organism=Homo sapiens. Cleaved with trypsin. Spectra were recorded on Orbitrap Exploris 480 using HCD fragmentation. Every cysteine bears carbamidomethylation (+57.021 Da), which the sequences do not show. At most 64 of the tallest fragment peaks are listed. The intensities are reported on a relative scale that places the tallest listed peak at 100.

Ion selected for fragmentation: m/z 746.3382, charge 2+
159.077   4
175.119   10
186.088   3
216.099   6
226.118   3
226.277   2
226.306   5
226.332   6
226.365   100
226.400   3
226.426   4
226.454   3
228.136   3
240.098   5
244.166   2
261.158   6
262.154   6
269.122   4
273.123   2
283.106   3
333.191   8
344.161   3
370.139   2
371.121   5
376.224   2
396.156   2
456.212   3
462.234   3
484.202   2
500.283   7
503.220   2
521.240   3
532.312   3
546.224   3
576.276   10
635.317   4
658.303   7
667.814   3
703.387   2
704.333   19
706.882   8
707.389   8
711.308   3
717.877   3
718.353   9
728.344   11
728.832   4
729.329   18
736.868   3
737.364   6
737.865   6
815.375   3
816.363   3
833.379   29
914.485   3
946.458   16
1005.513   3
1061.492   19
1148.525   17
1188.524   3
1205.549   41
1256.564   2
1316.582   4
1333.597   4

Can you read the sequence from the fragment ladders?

The neutral mass calculated from the precursor m/z 746.3382 and charge 2+ is 1490.662 Da.

The y-ion series, read from the C-terminus, with a start of 19.018 (water plus a proton):
y1 175.119: +156.101 = R
y2 262.154: +87.035 = S
y3 333.191: +71.037 = A
y4 462.234: +129.043 = E
y5 576.276: +114.042 = N
y6 704.333: +128.057 = Q
y7 833.379: +129.046 = E
y8 946.458: +113.079 = L/I
y9 1061.492: +115.034 = D
y10 1148.525: +87.033 = S
y11 1205.549: +57.024 = G
y12 1333.597: +128.048 = Q
Gap from the last y ion to MH+: 158.07 = a gap that fits A + S, or G + T (order open)

b ladder as read from the N-terminus, with a proton (1.007) as the base:
b2 159.077: +158.070 = a gap that fits A + S, or G + T (order open)
b4 344.161: +185.084 = a gap that fits A + N, or G + Q (order open)
b6 546.224: +202.063 = a gap that fits A + M, or D + S (order open)

Together the steps give <158.070>QGSDLEQNEASR, with each open stretch written as its mass. L is written for L/I.

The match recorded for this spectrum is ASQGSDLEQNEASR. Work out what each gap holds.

158.070 Da is AS, whose residues add up to 158.069.
Total: 1490.660 Da calculated, 1490.662 Da from the precursor.

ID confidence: near certain
Matched peaks:
1205.549,y11
833.379,y7
704.333,y6
1061.492,y9
1148.525,y10
946.458,y8
576.276,y5
175.119,y1
333.191,y3
658.303,y12-H2O++
262.154,y2
216.099,int SQ
159.077,b2
269.122,b3-H2O
1316.582,y12-NH3
1333.597,y12
1188.524,y11-NH3
462.234,y4
186.088,int QG
546.224,b6
344.161,b4
815.375,y7-H2O
816.363,y7-NH3
273.123,int SQG